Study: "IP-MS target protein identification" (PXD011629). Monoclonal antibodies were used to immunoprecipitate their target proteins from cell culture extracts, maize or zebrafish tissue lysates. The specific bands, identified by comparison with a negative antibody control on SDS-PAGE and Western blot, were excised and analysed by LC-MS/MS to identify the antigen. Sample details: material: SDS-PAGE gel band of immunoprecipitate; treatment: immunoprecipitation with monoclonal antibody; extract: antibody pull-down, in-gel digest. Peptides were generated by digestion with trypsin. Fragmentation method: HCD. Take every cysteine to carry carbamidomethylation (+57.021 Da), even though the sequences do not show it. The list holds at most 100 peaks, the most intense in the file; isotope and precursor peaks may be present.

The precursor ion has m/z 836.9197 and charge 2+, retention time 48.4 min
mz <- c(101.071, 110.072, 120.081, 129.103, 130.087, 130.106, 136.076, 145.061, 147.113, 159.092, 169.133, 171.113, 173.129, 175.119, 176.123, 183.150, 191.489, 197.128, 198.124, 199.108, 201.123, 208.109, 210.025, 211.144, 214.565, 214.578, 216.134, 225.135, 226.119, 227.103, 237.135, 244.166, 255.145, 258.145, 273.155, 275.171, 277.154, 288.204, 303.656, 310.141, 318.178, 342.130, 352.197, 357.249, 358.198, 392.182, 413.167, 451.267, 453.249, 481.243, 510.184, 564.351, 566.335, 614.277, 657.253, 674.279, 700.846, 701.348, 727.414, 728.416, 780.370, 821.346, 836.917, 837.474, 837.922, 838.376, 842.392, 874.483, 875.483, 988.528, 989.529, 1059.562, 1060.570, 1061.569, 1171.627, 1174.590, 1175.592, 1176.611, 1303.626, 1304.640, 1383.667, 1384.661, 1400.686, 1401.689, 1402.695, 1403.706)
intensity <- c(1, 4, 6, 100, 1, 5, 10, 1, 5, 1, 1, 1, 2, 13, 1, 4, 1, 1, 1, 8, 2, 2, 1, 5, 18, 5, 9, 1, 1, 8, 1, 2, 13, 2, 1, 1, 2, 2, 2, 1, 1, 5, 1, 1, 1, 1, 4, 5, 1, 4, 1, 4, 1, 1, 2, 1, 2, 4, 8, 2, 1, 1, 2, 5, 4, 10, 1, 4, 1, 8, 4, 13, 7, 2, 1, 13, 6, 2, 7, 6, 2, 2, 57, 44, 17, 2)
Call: GSKPEDANFYLYLR (prob. 99%)
PTMs: none
Chemical formula: C77H113N19O23
Monoisotopic mass: 1671.8257 Da
Mass error: -0.5 ppm
Share of listed intensity explained: 59%
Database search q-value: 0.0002
Protein match: T-cell surface glycoprotein CD3 epsilon chain (CD3E, P07766)
Observed mass: 1671.825 Da
Peak labels: immonium F (120.08), immonium Y (136.08), b_2 (145.06), y_1 (175.12), y_1 13C (176.12), internal SK-H2O (198.12), internal PE-CO (199.11), internal SK (216.13), internal PE (227.10), b_3-H2O (255.15), b_3 (273.16), internal YL (277.15), y_2 (288.20), internal PED (342.13), b_4-H2O (352.20), internal PEDA (413.17), y_3 (451.27), b_5-H2O (481.24), y_4 (564.35), b_6 (614.28), internal PEDANF (674.28), y_11++ (700.85), y_5 (727.41), y_5 13C (728.42), p++ (836.92), y_6 (874.48), y_6 13C (875.48), y_7 (988.53), y_7 13C (989.53), y_8 (1059.56), y_8 13C (1060.57), y_8 13C2 (1061.57), y_9 (1174.59), y_9 13C (1175.59), y_10 (1303.63), y_10 13C (1304.64), y_11-NH3 (1383.67), y_11-NH3 13C (1384.66), y_11 (1400.69), y_11 13C (1401.69), y_11 13C2 (1402.70), y_11 13C3 (1403.71)